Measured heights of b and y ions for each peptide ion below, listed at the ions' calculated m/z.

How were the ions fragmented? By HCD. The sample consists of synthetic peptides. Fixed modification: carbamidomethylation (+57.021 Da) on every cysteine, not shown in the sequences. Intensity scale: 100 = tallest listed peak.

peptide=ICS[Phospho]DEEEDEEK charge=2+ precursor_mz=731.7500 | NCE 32
147.113	33.0 (y1+)
274.122	68.0 (b2+)
276.155	38.0 (y2+)
405.198	39.0 (y3+)
520.225	61.0 (y4+)
649.268	65.0 (y5+)
675.208	57.0 (y10++)
778.310	100.0 (y6+)
907.353	71.0 (y7+)
1022.380	60.0 (y8+)
1189.378	74.0 (y9+)
1349.409	13.0 (y10+)

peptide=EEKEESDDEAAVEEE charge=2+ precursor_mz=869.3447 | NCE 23
148.060	54.0 (y1+)
259.092	100.0 (b2+)
277.103	56.0 (y2+)
406.146	71.0 (y3+)
505.214	39.0 (y4+)
576.251	34.0 (y5+)
581.723	33.0 (b10++)
617.241	52.0 (b11++)
645.273	24.0 (b5+)
666.776	42.0 (b12++)
731.297	50.0 (b13++)
795.818	38.0 (b14++)
1091.401	29.0 (b9+)
1162.438	41.0 (b10+)
1233.475	64.0 (b11+)
1332.544	85.0 (b12+)

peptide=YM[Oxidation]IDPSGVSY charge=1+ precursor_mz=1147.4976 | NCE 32
182.081	2.0 (y1+)
269.113	26.0 (y2+)
311.106	100.0 (b2+)
368.182	3.0 (y3+)
424.190	16.0 (b3+)
425.203	3.0 (y4+)
512.235	4.0 (y5+)
539.217	40.0 (b4+)
609.288	75.0 (y6+)
636.270	2.0 (b5+)
723.302	3.0 (b6+)
724.315	5.0 (y7+)
780.323	7.0 (b7+)
879.392	11.0 (b8+)
966.424	1.0 (b9+)

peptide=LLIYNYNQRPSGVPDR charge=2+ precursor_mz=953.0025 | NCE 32
175.119	100.0 (y1+)
227.175	58.2 (b2+)
290.146	1.8 (y2+)
340.259	16.4 (b3+)
387.199	34.5 (y3+)
442.241	1.8 (y8++)
486.267	3.6 (y4+)
503.323	1.8 (b4+)
506.270	5.5 (y9++)
543.289	9.1 (y5+)
563.292	5.5 (y10++)
617.366	3.6 (b5+)
630.321	3.6 (y6+)
644.823	7.3 (y11++)
701.845	7.3 (y12++)
727.373	56.3 (y7+)
780.429	1.8 (b6+)
783.376	10.9 (y13++)
839.918	14.6 (y14++)
896.460	5.5 (y15++)
1011.533	1.8 (y9+)
1022.531	1.8 (b8+)
1178.632	23.6 (b9+)
1362.716	3.6 (b11+)
1419.738	5.5 (b12+)
1518.806	18.2 (b13+)
1730.886	65.5 (b15+)